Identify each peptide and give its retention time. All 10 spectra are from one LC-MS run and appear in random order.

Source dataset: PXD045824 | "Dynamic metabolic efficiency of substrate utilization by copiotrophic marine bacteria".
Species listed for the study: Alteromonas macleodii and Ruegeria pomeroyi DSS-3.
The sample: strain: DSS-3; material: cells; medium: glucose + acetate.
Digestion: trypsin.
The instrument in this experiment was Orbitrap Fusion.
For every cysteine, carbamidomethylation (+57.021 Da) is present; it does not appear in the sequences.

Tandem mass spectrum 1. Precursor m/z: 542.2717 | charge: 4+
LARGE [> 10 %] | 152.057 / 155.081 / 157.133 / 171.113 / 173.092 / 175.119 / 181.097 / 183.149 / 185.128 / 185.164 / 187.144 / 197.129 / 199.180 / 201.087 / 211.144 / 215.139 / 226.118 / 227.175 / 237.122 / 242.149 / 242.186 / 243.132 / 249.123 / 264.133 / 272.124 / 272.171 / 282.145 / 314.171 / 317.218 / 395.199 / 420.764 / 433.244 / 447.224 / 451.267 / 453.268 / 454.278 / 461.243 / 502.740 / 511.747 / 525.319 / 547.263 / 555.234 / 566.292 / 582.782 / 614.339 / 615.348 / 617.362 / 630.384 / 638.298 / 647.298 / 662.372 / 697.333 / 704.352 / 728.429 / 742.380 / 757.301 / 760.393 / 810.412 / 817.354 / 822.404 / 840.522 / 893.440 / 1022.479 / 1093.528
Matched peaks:
y3	317.218
y4	454.278
y5	525.319
y6	662.372
y7	822.404
y8	893.440
y8²⁺	447.224
y9	1022.479
y9²⁺	511.747
y10	1093.528
y10²⁺	547.263
y11²⁺	582.782
y12²⁺	647.298
b2	185.128
b3	314.171
b4	461.243
b7	760.393
y2-H2O	242.186
y9-H2O²⁺	502.740
y12-H2O²⁺	638.298
b7-H2O	742.380
a2	157.133
a4	433.244
internal EAA	272.124
Proposed sequence: LAEFPTTIEAAEACHAHGIK (99%)
Likely co-fragmented peptide: NMNRETALMDIYR/3 at m/z 542.93, with y1 175.119, y3 451.267, y4 566.292, y5 697.333, y6 810.412
Eluted at 81.0 min

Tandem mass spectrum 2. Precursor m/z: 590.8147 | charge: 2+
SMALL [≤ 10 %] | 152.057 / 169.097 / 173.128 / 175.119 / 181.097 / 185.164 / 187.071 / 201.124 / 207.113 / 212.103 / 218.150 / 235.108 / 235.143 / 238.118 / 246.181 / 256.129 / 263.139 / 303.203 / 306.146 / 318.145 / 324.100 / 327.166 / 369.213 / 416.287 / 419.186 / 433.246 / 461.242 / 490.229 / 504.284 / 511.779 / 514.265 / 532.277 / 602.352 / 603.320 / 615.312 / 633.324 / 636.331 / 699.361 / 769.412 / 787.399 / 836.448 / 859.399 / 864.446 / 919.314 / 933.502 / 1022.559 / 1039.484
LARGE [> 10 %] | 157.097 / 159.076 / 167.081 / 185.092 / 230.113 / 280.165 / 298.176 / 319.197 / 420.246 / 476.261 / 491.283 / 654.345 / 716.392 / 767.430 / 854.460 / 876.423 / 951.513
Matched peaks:
y2	218.150
y3	319.197
y4	420.246
y5	491.283
y6	654.345
y7	767.430
y8	854.460
y9	951.513
y9²⁺	476.261
y10	1022.559
y10²⁺	511.779
b2	159.076
b3	230.113
b4	327.166
y2-NH3	201.124
y6-H2O	636.331
y8-H2O	836.448
y9-H2O	933.502
b3-H2O	212.103
internal PS-CO	157.097
internal PS-H2O	167.081
internal AP	169.097
internal PS	185.092
internal YA-CO	207.113
internal YA	235.108
internal APS-H2O	238.118
internal APS	256.129
internal PSL-H2O	280.165
internal PSL	298.176
internal APSL	369.213
internal PSLY	461.242
internal PSLYA	532.277
internal PSLYAT	633.324
Proposed sequence: SAAPSLYATTAK (99%)
Eluted at 52.0 min

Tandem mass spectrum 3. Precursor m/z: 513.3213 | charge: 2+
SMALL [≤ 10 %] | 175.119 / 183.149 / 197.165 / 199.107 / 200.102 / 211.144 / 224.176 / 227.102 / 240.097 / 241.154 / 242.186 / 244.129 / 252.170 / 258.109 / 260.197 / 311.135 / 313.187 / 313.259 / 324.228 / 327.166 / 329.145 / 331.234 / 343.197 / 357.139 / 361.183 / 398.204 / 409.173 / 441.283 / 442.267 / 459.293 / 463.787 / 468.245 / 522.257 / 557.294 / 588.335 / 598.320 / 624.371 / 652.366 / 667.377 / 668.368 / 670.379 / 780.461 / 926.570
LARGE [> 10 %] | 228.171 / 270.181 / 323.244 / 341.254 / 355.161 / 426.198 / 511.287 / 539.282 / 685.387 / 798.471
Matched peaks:
y2	260.197
y3	331.234
y4	459.293
y5	588.335
y6	685.387
y6²⁺	343.197
y7	798.471
y8	926.570
y8²⁺	463.787
b2	228.171
b3	341.254
y2-H2O	242.186
y4-H2O	441.283
y4-NH3	442.267
y6-H2O	667.377
y7-H2O	780.461
b2-NH3	211.144
b3-H2O	323.244
b3-NH3	324.228
a3	313.259
internal PE-CO	199.107
internal QA	200.102
internal PE	227.102
internal EQ-H2O	240.097
internal EQ	258.109
internal EQA-H2O	311.135
internal QAL	313.187
internal EQA	329.145
internal PEQ	355.161
internal PEQA	426.198
internal IPEQ	468.245
internal PEQAL	539.282
Proposed sequence: VKIPEQALK (99%)
Eluted at 50.6 min

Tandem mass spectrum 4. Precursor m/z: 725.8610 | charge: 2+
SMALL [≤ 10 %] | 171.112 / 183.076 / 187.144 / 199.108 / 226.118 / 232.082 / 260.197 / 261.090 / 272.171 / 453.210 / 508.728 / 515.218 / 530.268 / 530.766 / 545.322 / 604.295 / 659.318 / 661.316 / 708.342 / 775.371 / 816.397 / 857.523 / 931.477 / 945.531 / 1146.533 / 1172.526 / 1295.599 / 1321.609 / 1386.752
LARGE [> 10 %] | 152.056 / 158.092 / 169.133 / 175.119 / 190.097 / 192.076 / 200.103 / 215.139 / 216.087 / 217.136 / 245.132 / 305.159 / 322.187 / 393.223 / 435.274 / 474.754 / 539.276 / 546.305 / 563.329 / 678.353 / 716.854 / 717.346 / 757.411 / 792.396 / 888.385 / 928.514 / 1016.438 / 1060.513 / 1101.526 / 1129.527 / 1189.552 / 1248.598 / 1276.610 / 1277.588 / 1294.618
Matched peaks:
y1	175.119
y2	322.187
y3	435.274
y4	563.329
y5	678.353
y6	792.396
y7²⁺	474.754
y8²⁺	539.276
b2	245.132
b5	659.318
b7	888.385
b8	1016.438
b8²⁺	508.728
b9	1129.527
b10	1276.610
y1-NH3	158.092
y2-NH3	305.159
y4-H2O	545.322
y4-NH3	546.305
y6-NH3	775.371
y7-NH3	931.477
y8-NH3	1060.513
y8-H2O²⁺	530.268
y8-NH3²⁺	530.766
y9-NH3	1189.552
a2	217.136
a10	1248.598
prec-H2O²⁺	716.854
prec-NH3²⁺	717.346
internal ME	261.090
internal ERND	515.218
Proposed sequence: LMEERNDQIFR (99%)
Eluted at 62.7 min

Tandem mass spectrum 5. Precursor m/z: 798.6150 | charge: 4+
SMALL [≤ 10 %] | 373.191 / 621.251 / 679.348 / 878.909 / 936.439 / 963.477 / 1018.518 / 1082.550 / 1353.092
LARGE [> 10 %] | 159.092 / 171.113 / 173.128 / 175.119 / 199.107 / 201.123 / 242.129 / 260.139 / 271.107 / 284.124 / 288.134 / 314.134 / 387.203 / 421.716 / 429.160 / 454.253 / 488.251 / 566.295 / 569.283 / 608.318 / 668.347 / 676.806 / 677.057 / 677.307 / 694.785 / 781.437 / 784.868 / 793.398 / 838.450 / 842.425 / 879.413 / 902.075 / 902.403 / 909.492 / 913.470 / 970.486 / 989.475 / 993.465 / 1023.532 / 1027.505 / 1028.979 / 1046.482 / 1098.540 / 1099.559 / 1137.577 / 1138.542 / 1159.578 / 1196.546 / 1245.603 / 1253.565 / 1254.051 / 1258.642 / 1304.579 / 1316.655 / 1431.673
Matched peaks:
y1	175.119
y5	608.318
y6²⁺	373.191
y7	842.425
y7²⁺	421.716
y8	913.470
y9	970.486
y10	1027.505
y11	1098.540
y12	1245.603
y13	1316.655
y14	1431.673
y15²⁺	784.868
y17²⁺	878.909
y22²⁺	1138.542
y24²⁺	1253.565
y26³⁺	902.075
b2	201.123
b3	387.203
b4	488.251
b6-H2O	668.347
a2	173.128
internal TP-CO	171.113
internal TP	199.107
internal WT-CO	260.139
internal WT	288.134
internal PTD	314.134
internal PTDD	429.160
immonium W	159.092
y17²⁺ 13C	879.413
y26³⁺ 13C	902.403
Proposed sequence: TVWTPTDDGYADLTSHDAFAGGAPHNTFAR (99%)
Likely co-fragmented peptide: VDEGFGRLDGLVNNAGIVDHAAR/3 at m/z 799.08, with y4 454.253, y5 569.283, y7 781.437, y8 838.450, y9 909.492, b9 989.475, y10 1023.532, y11 1137.577, b11 1159.578, b12 1258.642
Eluted at 98.6 min

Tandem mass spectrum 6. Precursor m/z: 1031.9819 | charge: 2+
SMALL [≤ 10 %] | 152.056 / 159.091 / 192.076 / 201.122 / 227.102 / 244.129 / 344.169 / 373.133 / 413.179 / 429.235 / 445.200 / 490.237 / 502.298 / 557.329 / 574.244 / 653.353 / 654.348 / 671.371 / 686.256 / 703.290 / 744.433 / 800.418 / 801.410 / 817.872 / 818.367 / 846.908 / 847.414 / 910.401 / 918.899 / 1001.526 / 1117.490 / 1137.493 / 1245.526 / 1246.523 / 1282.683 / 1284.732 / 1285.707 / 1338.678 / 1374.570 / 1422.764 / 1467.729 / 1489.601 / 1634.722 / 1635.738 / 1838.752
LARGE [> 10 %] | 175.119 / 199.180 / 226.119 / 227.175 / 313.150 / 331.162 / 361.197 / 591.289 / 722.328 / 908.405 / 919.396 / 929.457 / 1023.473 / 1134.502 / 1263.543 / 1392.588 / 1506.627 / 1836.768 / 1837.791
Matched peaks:
y1	175.119
y2	361.197
y3	490.237
y4	591.289
y5	722.328
y6	908.405
y8	1134.502
y9	1263.543
y10	1392.588
y11	1506.627
y12	1634.722
y12²⁺	817.872
y14	1836.768
y14²⁺	918.899
b2	227.175
b4	429.235
b5	557.329
b6	671.371
b7	800.418
b8	929.457
y2-NH3	344.169
y9-H2O	1245.526
y9-NH3	1246.523
y10-H2O	1374.570
y11-NH3	1489.601
b6-H2O	653.353
b6-NH3	654.348
a2	199.180
prec-NH3²⁺	1023.473
internal IS	201.122
internal EP	227.102
internal DK	244.129
internal SDK-H2O	313.150
internal SDK	331.162
internal NEE	373.133
internal PEW	413.179
immonium W	159.091
y12²⁺ 13C	818.367
y14²⁺ 13C	919.396
y12 13C	1635.738
Proposed sequence: LISDKNEEPEWMTEWR (99%)
Eluted at 100.0 min

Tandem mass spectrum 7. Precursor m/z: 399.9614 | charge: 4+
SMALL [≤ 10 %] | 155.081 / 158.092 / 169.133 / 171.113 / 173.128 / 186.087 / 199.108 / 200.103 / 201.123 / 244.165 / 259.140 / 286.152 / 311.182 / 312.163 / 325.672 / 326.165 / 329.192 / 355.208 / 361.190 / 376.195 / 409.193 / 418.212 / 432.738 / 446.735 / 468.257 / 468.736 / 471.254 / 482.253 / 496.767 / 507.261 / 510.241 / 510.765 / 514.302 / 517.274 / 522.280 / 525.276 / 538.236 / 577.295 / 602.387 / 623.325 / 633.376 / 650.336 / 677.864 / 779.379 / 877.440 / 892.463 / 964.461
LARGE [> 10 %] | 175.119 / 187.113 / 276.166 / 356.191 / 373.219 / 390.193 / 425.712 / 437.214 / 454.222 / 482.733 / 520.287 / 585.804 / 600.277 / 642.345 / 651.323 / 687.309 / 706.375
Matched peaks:
y1	175.119
y2	276.166
y3	373.219
y3²⁺	187.113
y4	520.287
y5	633.376
y7	877.440
y8²⁺	517.274
y9²⁺	585.804
y10²⁺	642.345
y11²⁺	677.864
y12²⁺	706.375
y12³⁺	471.254
b3	186.087
b9²⁺	418.212
b10	964.461
b10²⁺	482.733
y2-NH3	259.140
y3-H2O	355.208
y3-NH3	356.191
y9-NH3²⁺	577.295
a3	158.092
internal PT-CO	171.113
internal PT	199.108
internal AGA	200.103
internal HRD	409.193
internal LHRD	522.280
internal HRDE	538.236
Proposed sequence: GGAGALHRDELFPTR (99%)
Eluted at 59.6 min

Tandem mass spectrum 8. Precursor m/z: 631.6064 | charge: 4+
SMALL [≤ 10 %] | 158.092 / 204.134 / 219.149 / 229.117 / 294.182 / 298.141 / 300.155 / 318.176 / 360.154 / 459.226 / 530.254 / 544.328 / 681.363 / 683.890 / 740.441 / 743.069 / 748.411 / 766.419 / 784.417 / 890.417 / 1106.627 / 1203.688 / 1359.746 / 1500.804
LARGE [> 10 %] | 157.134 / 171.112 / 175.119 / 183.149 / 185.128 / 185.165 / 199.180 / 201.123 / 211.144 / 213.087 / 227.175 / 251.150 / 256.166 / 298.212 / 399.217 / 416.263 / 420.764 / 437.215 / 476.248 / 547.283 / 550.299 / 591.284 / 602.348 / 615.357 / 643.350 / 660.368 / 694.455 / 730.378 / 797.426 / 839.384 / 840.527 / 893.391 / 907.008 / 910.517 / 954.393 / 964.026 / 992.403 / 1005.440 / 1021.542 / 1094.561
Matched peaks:
y2	204.134
y3	318.176
y5	476.248
y6	547.283
y7	660.368
y8	797.426
y8²⁺	399.217
y9	910.517
y11	1106.627
y12	1203.688
y12²⁺	602.348
y17²⁺	907.008
y18²⁺	964.026
y19²⁺	1021.542
y19³⁺	681.363
y22³⁺	766.419
b2	227.175
b3	298.212
y6-NH3	530.254
a2	199.180
internal LA-CO	157.134
internal LP-CO	183.149
internal LA	185.128
internal LD-CO	201.123
internal LP	211.144
internal LD	229.117
internal IH	251.150
internal LAA	256.166
internal PPV	294.182
internal ALD	300.155
internal PPVIH	544.328
Proposed sequence: LLAALDNPQDRLPPVIHIAGTNGK (99%)
Eluted at 99.4 min

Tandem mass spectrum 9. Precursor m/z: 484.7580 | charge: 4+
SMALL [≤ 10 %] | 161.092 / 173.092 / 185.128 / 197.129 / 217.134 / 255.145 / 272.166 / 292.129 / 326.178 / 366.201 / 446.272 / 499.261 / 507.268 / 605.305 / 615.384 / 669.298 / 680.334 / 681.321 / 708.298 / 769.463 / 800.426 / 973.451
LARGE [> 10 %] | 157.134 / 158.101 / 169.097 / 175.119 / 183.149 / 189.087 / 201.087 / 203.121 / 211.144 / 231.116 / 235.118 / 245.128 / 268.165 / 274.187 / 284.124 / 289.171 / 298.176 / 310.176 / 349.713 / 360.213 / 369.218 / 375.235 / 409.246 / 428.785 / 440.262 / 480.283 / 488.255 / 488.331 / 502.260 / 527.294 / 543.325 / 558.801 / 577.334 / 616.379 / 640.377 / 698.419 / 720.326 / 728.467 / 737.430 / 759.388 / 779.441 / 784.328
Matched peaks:
y2	310.176
y3	409.246
y4	480.283
y5	577.334
y5²⁺	289.171
b2	189.087
b7	759.388
b9²⁺	502.260
b10²⁺	558.801
b5-H2O	507.268
b6-NH3	605.305
a2	161.092
Proposed sequence: STAKHPHPFLQDPAVYK (99%)
Eluted at 59.4 min

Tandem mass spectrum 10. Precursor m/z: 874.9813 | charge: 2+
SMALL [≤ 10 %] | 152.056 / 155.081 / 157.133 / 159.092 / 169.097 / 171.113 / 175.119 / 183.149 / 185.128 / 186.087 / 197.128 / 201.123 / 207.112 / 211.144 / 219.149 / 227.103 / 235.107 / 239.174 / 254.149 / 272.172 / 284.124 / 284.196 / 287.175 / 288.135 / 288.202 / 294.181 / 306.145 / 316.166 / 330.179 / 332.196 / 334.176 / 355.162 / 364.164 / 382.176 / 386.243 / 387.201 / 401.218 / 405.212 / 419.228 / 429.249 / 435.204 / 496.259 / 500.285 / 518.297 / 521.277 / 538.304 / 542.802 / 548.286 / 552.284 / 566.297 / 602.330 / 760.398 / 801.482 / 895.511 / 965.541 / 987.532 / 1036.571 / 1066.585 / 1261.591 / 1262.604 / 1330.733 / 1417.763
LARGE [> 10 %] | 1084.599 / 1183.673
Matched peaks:
y1	175.119
y2	288.202
y7	801.482
y10	1084.599
y10²⁺	542.802
y11	1183.673
y12	1330.733
y13	1417.763
b2	185.128
b3	332.196
b4	419.228
b5	566.297
y10-H2O	1066.585
b4-H2O	401.218
b5-H2O	548.286
a2	157.133
a5	538.304
internal PG	155.081
internal VP	197.128
internal FS-CO	207.112
internal FS	235.107
internal VPG	254.149
internal PGE	284.124
internal AFS-H2O	288.135
internal AFS	306.145
internal SFV-H2O	316.166
internal SFV	334.176
internal PGEA	355.162
internal FSF-H2O	364.164
internal FSF	382.176
Proposed sequence: LAFSFVPGEATLVELR (99%)
Eluted at 129.5 min